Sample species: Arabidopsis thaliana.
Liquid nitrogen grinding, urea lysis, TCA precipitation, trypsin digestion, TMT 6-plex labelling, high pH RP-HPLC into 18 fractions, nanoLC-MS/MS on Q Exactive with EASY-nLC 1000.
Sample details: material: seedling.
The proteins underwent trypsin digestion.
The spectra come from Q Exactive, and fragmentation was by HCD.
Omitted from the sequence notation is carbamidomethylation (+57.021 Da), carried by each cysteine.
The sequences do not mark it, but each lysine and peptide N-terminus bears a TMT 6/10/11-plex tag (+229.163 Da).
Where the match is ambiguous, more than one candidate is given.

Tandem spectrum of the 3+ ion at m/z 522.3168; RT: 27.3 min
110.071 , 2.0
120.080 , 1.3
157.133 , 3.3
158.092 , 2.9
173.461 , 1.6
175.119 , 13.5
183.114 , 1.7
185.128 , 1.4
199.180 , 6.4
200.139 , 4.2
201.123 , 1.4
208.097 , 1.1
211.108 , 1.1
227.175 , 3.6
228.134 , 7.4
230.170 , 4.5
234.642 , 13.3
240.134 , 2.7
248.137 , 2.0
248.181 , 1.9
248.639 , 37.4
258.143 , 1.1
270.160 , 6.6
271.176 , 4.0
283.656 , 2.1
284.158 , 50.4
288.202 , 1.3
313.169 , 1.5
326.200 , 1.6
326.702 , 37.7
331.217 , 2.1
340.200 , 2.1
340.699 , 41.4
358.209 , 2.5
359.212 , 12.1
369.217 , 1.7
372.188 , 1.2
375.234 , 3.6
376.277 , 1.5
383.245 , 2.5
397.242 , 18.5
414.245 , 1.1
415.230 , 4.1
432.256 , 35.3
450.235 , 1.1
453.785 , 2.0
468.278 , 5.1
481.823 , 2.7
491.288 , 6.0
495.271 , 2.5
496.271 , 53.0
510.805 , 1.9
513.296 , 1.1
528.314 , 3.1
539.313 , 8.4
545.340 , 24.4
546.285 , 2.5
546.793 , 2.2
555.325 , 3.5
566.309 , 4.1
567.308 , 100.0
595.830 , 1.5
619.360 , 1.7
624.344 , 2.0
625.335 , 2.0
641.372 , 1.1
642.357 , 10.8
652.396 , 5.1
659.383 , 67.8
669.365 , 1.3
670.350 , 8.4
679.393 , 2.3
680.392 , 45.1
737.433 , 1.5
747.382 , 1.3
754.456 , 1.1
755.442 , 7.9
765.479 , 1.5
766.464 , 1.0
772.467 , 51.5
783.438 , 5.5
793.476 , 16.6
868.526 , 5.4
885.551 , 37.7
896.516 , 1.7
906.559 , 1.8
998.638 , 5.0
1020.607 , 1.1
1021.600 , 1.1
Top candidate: EHAILLNLGSLR 0.99
Calculated monoisotopic mass: 1563.9300 Da; Precursor error: -0.9 ppm; Bonds covered: 11 of 11; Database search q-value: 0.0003; Measured neutral mass: 1563.929 Da; Order taken from the database: none
Interpreted peaks:
ion	m/z
immonium H	110.071
AI-CO internal	157.133
y1-NH3+	158.092
y1+	175.119
SL-H2O internal	183.114
AI internal	185.128
IL-CO internal	199.180
LN-CO internal	200.139
SL internal	201.123
IL internal	227.175
LN internal	228.134
tag ion	230.170
LGS-H2O internal	240.134
b2++	248.639
LGS internal	258.143
y2-NH3+	271.176
b3++	284.158
y2+	288.202
a1+	331.217
b4++	340.699
y3-NH3+	358.209
b1+	359.212
NLGS internal	372.188
y3+	375.234
b5++	397.242
y4-H2O+	414.245
y4-NH3+	415.230
y4+	432.256
b6++	453.785
a2+	468.278
b2+	496.271
b7++	510.805
y5-NH3+	528.314
a3+	539.313
y5+	545.340
b3+	567.308
y6-H2O+	641.372
y6-NH3+	642.357
a4+	652.396
y6+	659.383
b4+	680.392
y7-H2O+	754.456
y7-NH3+	755.442
a5+	765.479
y7+	772.467
b5+	793.476
y8-NH3+	868.526
y8+	885.551
b6+	906.559
y9+	998.638
b7+	1020.607